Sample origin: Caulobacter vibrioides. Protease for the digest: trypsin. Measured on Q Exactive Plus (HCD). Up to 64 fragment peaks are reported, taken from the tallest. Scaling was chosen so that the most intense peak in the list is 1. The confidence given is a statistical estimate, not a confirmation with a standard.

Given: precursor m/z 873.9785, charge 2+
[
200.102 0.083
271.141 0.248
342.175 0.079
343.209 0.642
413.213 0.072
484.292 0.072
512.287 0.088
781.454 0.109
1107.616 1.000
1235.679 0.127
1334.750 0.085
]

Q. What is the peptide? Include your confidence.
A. AQAAAVQPQTPLIDPAR (very high, 99%)

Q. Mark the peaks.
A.
1107.616 y10
343.209 y3
271.141 b3
1235.679 y11
781.454 y7
512.287 b6
1334.750 y12
200.102 b2
342.175 b4
413.213 b5

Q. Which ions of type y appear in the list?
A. y3, y7, y10, y11 and y12.

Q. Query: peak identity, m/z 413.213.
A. m/z 413.213, ion b5, the first 5 residues (AQAAA), charge 1+.